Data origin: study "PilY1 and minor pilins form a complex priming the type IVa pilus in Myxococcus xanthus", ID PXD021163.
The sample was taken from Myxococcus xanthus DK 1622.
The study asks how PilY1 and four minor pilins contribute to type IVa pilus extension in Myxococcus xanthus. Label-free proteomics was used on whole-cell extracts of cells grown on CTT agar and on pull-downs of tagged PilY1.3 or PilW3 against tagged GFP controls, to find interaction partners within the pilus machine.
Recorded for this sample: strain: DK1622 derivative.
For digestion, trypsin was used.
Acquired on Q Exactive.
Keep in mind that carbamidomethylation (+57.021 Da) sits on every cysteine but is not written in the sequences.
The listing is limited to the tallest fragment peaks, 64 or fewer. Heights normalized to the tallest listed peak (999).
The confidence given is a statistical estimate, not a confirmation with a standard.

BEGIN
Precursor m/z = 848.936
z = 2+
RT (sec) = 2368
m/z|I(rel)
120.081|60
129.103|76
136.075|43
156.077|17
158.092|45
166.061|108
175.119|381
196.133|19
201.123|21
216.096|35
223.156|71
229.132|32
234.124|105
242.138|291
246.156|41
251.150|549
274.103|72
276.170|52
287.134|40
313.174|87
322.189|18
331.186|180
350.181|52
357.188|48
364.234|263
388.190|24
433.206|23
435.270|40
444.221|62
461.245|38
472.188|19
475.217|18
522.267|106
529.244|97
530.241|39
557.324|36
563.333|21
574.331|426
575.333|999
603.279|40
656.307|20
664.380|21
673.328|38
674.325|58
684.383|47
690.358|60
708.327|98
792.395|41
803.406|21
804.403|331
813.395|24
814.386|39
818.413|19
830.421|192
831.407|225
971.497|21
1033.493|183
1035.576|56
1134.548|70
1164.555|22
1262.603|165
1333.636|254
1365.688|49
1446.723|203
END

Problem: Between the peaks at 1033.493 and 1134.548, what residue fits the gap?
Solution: Measured gap 101.055 versus residue mass 101.048: a match to threonine (T).

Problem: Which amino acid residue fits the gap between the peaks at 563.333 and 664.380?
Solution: With a residue mass of 101.048, threonine (T) matches the gap of 101.047.

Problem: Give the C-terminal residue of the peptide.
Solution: The residue is arginine (R).

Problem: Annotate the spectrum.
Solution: 175.119 -> y1+ | 522.267 -> y4+ | 708.327 -> y6+ | 1033.493 -> y9+ | 1134.548 -> y10+ | 1262.603 -> y12+ | 1333.636 -> y13+ | 1446.723 -> y14+ | 792.395 -> y15++ | 251.150 -> b2+ | 364.234 -> b3+ | 435.270 -> b4+ | 563.333 -> b6+ | 664.380 -> b7+ | 158.092 -> y1-NH3+ | 287.134 -> y2-NH3+ | 223.156 -> a2+ | 322.189 -> int(HLA) | 120.081 -> imm F

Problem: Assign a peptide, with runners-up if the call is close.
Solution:
* LHLAGATPIDADAFER 99%

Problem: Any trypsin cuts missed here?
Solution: It has none.

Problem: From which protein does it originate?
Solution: Peptidyl-dipeptidase Dcp (dcp, Q1DA16), residues 606 to 621.